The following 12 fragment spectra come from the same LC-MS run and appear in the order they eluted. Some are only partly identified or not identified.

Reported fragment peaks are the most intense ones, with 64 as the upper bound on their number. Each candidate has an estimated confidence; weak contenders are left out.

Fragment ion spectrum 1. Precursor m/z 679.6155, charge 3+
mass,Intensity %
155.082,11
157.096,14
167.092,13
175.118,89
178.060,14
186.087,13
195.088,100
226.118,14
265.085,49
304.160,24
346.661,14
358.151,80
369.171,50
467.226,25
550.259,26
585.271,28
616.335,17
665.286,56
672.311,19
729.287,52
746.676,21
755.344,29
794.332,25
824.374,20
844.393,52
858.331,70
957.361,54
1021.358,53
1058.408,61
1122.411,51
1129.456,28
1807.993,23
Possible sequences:
1. GHYFNVTAGTMEDM(ox)YER | 0.90
Peaks accounted for: 175.118 y1, 304.160 y2, 467.226 y3, 729.287 y5, 858.331 y6, 195.088 b2, 358.151 b3, 550.259 y4-CH4SO, 665.286 y5-CH4SO, 794.332 y6-CH4SO, 167.092 a2

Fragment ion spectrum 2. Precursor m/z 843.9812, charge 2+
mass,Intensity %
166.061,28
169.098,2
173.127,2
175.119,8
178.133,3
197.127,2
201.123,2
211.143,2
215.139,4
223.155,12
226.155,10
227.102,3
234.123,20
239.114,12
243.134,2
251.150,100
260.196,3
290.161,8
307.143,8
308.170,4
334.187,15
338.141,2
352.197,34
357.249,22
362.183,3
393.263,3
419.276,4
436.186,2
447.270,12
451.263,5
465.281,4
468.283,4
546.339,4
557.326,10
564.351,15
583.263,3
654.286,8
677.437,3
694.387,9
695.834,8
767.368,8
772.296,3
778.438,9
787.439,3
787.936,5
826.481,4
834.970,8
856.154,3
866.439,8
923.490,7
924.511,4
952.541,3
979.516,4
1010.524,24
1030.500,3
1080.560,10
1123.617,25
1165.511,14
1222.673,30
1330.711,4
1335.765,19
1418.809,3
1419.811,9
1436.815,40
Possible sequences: unknown

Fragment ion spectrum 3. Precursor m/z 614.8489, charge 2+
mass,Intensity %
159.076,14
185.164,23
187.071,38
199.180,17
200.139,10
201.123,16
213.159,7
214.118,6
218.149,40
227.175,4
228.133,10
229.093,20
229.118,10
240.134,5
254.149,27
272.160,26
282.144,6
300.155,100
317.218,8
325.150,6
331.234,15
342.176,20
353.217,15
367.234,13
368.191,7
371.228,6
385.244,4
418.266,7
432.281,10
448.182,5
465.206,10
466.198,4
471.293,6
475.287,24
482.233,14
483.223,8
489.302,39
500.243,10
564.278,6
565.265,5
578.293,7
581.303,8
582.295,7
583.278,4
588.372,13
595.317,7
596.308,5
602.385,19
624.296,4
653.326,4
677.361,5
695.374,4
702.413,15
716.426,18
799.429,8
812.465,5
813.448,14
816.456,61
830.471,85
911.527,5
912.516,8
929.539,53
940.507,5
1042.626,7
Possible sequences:
1. ADLVNNLGTIAK | 0.75
2. ADLINNVGTIAK | 0.10
3. ADLINNLGTVAK | 0.05
Peaks accounted for (top candidate): 218.149 y2, 331.234 y3, 432.281 y4, 489.302 y5, 602.385 y6, 716.426 y7, 830.471 y8, 929.539 y9, 1042.626 y10, 187.071 b2, 300.155 b3, 200.139 y2-H2O, 201.123 y2-NH3, 471.293 y5-H2O, 812.465 y8-H2O, 813.448 y8-NH3, 911.527 y9-H2O, 912.516 y9-NH3, 282.144 b3-H2O, 159.076 a2, 272.160 a3, 185.164 internal-LV-CO, 213.159 internal-LV, 214.118 internal-VN, 228.133 internal-NL, 229.093 internal-NN, 229.118 internal-DL, 342.176 internal-NNL, 385.244 internal-LGTI

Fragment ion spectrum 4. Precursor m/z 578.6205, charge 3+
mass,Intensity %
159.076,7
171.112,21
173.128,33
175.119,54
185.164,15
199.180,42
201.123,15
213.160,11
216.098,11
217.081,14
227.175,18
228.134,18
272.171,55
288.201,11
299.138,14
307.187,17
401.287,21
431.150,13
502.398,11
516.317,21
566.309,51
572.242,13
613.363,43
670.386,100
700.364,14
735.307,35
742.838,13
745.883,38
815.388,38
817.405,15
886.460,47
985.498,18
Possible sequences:
1. NEGRDYLSQ(deam)GPDILR | 0.90
Peaks accounted for: 175.119 y1, 288.201 y2, 401.287 y3, 516.317 y4, 613.363 y5, 307.187 y5^2+, 670.386 y6, 886.460 y8, 745.883 y13^2+, 572.242 b5, 735.307 b6, 216.098 a2, 173.128 internal-LS-CO, 199.180 internal-IL-CO, 201.123 internal-LS, 217.081 internal-SQ(deam), 227.175 internal-IL

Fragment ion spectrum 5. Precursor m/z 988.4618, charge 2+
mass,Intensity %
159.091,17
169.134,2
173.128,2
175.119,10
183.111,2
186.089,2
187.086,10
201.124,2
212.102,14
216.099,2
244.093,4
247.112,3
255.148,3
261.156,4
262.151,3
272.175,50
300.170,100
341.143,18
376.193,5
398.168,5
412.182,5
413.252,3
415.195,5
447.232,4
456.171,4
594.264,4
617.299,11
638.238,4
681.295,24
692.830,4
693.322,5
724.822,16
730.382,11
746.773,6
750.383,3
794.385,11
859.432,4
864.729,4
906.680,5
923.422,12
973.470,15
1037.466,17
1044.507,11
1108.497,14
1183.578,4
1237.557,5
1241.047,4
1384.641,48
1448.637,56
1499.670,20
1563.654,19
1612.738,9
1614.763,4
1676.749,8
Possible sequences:
1. IWLDPNEANEISM(ox)ANSR | 0.75
Peaks accounted for: 175.119 y1, 262.151 y2, 376.193 y3, 447.232 y4, 594.264 y5, 681.295 y6, 794.385 y7, 923.422 y8, 1037.466 y9, 1108.497 y10, 1237.557 y11, 1448.637 y13, 724.822 y13^2+, 1563.654 y14, 1676.749 y15, 300.170 b2, 413.252 b3, 617.299 y6-CH4SO, 730.382 y7-CH4SO, 973.470 y9-CH4SO, 1044.507 y10-CH4SO, 1384.641 y13-CH4SO, 1499.670 y14-CH4SO, 272.175 a2, 173.128 internal-IS-CO, 183.111 internal-IS-H2O, 201.124 internal-IS, 212.102 internal-PN, 216.099 internal-NE-CO, 244.093 internal-NE, 341.143 internal-PNE, 412.182 internal-PNEA, 415.195 internal-WLD, 456.171 internal-DPNE, 159.091 imm W

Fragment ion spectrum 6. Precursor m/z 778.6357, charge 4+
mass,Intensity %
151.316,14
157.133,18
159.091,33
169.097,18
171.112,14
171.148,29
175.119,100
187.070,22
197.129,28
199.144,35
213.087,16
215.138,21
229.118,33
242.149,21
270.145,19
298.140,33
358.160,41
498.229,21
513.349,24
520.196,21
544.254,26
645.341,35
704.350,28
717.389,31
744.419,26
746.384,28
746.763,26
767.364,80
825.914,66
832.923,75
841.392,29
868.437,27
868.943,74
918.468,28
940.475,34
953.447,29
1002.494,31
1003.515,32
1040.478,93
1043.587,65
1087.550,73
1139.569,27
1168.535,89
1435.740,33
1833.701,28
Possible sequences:
1. VVETDPAEYC(cam)IVAPDTVIHC(cam)E(me)GEPIKR | 0.20
2. VVETDPAEYC(cam)IVAPDTVIHC(cam)EGE(me)PIKR | 0.20
The fragments leave the site open.
Peaks accounted for (top candidate): 175.119 y1, 513.349 y4, 1002.494 y8, 1139.569 y9, 832.923 y14^2+, 868.437 y15^2+, 199.144 b2, 841.392 b8, 1435.740 y12-NH3, 171.148 a2, 298.140 internal-PAE

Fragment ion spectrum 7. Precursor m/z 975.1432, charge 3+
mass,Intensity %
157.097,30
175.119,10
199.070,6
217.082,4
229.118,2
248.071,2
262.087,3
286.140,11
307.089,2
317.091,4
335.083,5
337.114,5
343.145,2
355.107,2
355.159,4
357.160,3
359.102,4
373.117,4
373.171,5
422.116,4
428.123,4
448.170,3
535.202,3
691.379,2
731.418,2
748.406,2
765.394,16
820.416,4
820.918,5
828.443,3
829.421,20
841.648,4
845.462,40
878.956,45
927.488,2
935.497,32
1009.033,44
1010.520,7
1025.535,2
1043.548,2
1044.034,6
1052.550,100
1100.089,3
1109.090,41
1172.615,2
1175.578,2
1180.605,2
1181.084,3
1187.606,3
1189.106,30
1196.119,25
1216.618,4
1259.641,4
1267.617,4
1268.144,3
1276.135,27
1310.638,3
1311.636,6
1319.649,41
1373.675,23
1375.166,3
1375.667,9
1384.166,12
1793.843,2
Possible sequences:
1. GVESC(pam)C(cam)LSFIVQRPTSNEPGFQLQR | 0.90
Peaks accounted for: 175.119 y1, 748.406 y6, 845.462 y7, 1175.578 y10, 1373.675 y12, 765.394 y13^2+, 829.421 y14^2+, 878.956 y15^2+, 935.497 y16^2+, 1009.033 y17^2+, 1052.550 y18^2+, 1109.090 y19^2+, 1189.106 y20^2+, 1276.135 y21^2+, 1319.649 y22^2+, 1384.166 y23^2+, 157.097 b2, 286.140 b3, 373.171 b4, 1375.166 b24^2+, 828.443 y7-NH3, 820.416 y14-H2O^2+, 1043.548 y18-H2O^2+, 1044.034 y18-NH3^2+, 1100.089 y19-H2O^2+, 1267.617 y21-NH3^2+, 1310.638 y22-H2O^2+, 355.159 b4-H2O, 199.070 internal-ES-H2O, 217.082 internal-ES, 229.118 internal-VE, 262.087 internal-SC(pam), 307.089 internal-C(pam)C(cam)-CO, 335.083 internal-C(pam)C(cam), 422.116 internal-SC(pam)C(cam), 448.170 internal-C(pam)C(cam)L, 535.202 internal-SC(pam)C(cam)L, 820.918 y14-H2O^2+ isotope

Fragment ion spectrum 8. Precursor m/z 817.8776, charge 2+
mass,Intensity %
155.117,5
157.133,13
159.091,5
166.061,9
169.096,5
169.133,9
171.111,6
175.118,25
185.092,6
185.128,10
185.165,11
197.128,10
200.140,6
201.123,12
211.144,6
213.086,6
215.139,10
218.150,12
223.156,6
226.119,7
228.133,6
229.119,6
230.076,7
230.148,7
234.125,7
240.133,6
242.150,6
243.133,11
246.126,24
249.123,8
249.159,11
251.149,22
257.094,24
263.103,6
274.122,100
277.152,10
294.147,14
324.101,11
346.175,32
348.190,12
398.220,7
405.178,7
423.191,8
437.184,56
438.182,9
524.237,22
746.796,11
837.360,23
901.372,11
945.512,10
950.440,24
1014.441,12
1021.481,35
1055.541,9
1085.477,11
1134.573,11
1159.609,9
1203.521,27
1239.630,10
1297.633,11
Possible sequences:
1. LC(cam)YIALDFDSE(me)M(ox)K | 0.45
2. LC(cam)YIALD(me)FDSEM(ox)K | 0.15
3. LC(cam)YIALDFD(me)SEM(ox)K | 0.15
The fragments leave the site open.
Peaks accounted for (top candidate): 294.147 y2, 524.237 y4, 1014.441 y8, 1085.477 y9, 274.122 b2, 437.184 b3, 230.148 y2-CH4SO, 837.360 y7-CH4SO, 950.440 y8-CH4SO, 1021.481 y9-CH4SO, 1134.573 y10-CH4SO, 1297.633 y11-CH4SO, 246.126 a2, 348.190 internal-YIA

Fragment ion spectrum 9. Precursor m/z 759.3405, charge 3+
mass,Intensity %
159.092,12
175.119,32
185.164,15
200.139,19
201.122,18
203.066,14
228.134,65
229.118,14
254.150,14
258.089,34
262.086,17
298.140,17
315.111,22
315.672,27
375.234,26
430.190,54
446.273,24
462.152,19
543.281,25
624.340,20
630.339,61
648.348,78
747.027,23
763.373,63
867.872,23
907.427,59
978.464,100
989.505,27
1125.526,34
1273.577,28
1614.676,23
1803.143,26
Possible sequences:
1. SDINLPC(cam)GM(ox)FFAQDW(diox)ASLR | 0.75
2. SDINLP(ox)C(cam)GMFFAQDW(diox)ASLR | 0.10
The fragments leave the site open.
Peaks accounted for (top candidate): 175.119 y1, 375.234 y3, 446.273 y4, 907.427 y7, 978.464 y8, 1125.526 y9, 203.066 b2, 430.190 b4, 543.281 b5, 298.140 b3-H2O, 315.111 internal-PC(cam)G, 159.092 imm W

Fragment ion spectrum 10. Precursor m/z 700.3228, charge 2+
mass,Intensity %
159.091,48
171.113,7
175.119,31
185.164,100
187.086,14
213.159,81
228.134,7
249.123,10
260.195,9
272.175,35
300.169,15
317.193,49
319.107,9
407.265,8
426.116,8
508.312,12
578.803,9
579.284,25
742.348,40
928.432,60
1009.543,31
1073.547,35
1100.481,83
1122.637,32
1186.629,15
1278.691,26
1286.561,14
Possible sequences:
1. LWGDWYFD(me)AGR | 0.65
2. LWGDWYFDAGR(me) | 0.10
The fragments leave the site open.
Peaks accounted for (top candidate): 175.119 y1, 579.284 y5, 742.348 y6, 928.432 y7, 1100.481 y9, 1286.561 y10, 300.169 b2, 272.175 a2, 159.091 imm W

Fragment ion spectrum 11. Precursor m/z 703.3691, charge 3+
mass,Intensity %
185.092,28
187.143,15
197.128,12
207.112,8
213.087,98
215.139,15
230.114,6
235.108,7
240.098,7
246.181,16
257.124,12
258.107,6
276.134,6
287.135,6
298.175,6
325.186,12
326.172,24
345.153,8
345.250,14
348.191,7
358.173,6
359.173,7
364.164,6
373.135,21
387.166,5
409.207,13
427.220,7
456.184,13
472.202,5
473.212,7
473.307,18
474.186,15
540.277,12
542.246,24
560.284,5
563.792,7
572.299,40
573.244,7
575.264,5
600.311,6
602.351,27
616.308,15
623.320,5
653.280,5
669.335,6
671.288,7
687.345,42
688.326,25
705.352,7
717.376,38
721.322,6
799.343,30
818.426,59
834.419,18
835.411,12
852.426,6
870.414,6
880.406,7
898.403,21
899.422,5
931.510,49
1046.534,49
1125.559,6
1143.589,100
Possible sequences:
1. LTQGAFSFLPDLTDEQVVK | 0.75
Peaks accounted for: 246.181 y2, 345.250 y3, 473.307 y4, 602.351 y5, 717.376 y6, 818.426 y7, 931.510 y8, 1046.534 y9, 1143.589 y10, 572.299 y10^2+, 215.139 b2, 705.352 b7, 852.426 b8, 197.128 b2-H2O, 325.186 b3-H2O, 326.172 b3-NH3, 600.311 b6-H2O, 687.345 b7-H2O, 688.326 b7-NH3, 834.419 b8-H2O, 187.143 a2, 185.092 internal-PD-CO, 207.112 internal-FS-CO, 213.087 internal-PD, 230.114 internal-TQ, 235.108 internal-FS, 240.098 internal-EQ-H2O, 257.124 internal-QGA, 258.107 internal-EQ, 276.134 internal-GAF, 287.135 internal-TQG, 348.191 internal-SFL, 358.173 internal-TQGA, 373.135 internal-DEQ, 427.220 internal-PDLT, 472.202 internal-DEQV, 474.186 internal-TDEQ, 542.246 internal-PDLTD, 671.288 internal-PDLTDE

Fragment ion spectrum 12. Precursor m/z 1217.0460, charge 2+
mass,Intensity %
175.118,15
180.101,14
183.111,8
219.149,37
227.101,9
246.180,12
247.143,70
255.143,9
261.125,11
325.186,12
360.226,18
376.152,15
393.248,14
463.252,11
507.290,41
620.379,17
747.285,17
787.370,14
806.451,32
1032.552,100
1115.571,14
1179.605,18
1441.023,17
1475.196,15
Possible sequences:
1. VFIMDDC(cam)EELM(ox)PEWLNFVK via the M+2 peak | 0.65
2. VFIM(ox)DDC(cam)EELMPEWLNFVK via the M+2 peak | 0.20
The fragments leave the site open.
Peaks accounted for (top candidate): 246.180 y2, 393.248 y3, 507.290 y4, 620.379 y5, 806.451 y6, 1032.552 y8, 1179.605 y9, 247.143 b2, 360.226 b3, 219.149 a2, 227.101 internal-PE, 261.125 internal-LM(ox), 787.370 internal-PEWLNF

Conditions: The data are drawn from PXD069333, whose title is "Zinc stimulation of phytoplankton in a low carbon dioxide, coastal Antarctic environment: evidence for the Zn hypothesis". Shipboard incubation experiments with natural coastal Antarctic phytoplankton communities tested whether zinc, iron and vitamin B12 limit growth. Seawater was amended with iron, zinc, B12, combinations, or the iron chelator desferrioxamine B, and the biomass was analysed by metaproteomics to detect zinc and iron stress proteins. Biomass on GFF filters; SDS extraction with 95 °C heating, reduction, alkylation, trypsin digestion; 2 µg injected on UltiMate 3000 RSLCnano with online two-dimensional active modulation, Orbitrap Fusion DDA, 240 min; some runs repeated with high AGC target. Proteins were subjected to digestion with trypsin. Which instrument? Orbitrap Fusion.